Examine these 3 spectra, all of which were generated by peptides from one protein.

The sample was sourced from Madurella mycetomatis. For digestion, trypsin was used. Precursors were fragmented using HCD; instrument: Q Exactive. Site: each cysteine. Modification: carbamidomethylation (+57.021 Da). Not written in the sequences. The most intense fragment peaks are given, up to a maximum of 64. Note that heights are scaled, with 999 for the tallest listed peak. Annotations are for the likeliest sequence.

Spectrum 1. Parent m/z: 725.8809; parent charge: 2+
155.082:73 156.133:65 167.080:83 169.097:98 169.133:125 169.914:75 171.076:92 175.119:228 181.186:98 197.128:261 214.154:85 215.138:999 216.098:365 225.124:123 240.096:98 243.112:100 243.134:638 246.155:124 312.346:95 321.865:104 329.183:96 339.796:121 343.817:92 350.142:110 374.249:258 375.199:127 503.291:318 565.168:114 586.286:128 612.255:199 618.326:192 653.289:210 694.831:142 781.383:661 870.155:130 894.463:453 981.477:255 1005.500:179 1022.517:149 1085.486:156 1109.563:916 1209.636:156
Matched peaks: a2+ (215.138), y9+ (1109.563), y6+ (781.383), b2+ (243.134), y7+ (894.463), int(SQ) (216.098), y4+ (503.291), y3+ (374.249), y5+ (618.326), y8-NH3+ (1005.500), y8+ (1022.517), b2-H2O+ (225.124), int(SQI) (329.183)
Proposed peptides: {"ELVSQIYDEARK": "99%"}

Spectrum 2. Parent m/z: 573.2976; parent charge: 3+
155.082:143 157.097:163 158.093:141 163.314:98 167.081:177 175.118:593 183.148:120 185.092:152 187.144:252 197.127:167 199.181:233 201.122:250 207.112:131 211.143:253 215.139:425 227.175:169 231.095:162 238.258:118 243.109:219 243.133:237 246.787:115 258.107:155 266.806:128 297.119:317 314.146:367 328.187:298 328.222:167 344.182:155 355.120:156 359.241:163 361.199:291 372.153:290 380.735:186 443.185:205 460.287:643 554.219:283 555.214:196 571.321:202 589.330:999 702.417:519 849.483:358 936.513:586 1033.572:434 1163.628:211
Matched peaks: y5+ (589.330), y4+ (460.287), y1+ (175.118), y8+ (936.513), y6+ (702.417), y9+ (1033.572), int(TI) (215.139), int(ANQ) (314.146), y7+ (849.483), b3-H2O+ (297.119), int(NQE) (372.153), b5-H2O+ (554.219), int(IP) (211.143), int(TI-CO) (187.144), int(EI) (243.133), int(NQ) (243.109), b4+ (443.185), y5-H2O+ (571.321), int(PS-H2O) (167.081), int(TI-H2O) (197.127), int(PS-CO) (157.097), y3+ (359.241), int(ET) (231.095), int(QE) (258.107), int(LET) (344.182), int(PS) (185.092), y1-NH3+ (158.093), int(IP-CO) (183.148)
Proposed peptides: {"EANQEIPSFLETIAR": "99%"}

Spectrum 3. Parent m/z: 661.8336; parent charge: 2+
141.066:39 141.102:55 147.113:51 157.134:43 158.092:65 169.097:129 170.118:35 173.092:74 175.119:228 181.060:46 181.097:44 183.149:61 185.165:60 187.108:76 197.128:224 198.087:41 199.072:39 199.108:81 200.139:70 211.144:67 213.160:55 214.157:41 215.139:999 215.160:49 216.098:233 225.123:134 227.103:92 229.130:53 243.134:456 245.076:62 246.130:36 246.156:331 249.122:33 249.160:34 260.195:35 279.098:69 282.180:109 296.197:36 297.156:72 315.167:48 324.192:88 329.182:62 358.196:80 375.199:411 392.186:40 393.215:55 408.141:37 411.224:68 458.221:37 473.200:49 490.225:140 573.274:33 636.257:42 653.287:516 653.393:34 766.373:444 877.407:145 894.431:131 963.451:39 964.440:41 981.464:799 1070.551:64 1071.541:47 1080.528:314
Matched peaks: a2+ (215.139), y8+ (981.464), y5+ (653.287), b2+ (243.134), y6+ (766.373), y3+ (375.199), y2+ (246.156), y9+ (1080.528), int(SQ) (216.098), y1+ (175.119), y7-NH3+ (877.407), y4+ (490.225), b2-H2O+ (225.123), y7+ (894.431), int(VS-H2O) (169.097), b3-H2O+ (324.192), int(VS) (187.108), int(VSQ-H2O) (297.156), int(YD) (279.098), b4-H2O+ (411.224), y1-NH3+ (158.092), int(DE) (245.076), int(SQI) (329.182), int(LV-CO) (185.165), int(LV) (213.160), y2-NH3+ (229.130), y4-NH3+ (473.200), int(VSQ) (315.167), y5-NH3+ (636.257), int(SQ-H2O) (198.087), y8-NH3+ (964.440), y8-H2O+ (963.451), int(YDE) (408.141)
Proposed peptides: {"ELVSQIYDEAR": "99%"}

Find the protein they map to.
ATP-dependent RNA helicase DED1 (MMYC01_206606, A0A175VY85).

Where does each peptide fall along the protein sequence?
ELVSQIYDEAR (273-283), ELVSQIYDEARK (273-284), EANQEIPSFLETIAR (557-571).

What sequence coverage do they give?
Of 666 residues, they cover 27 (4%).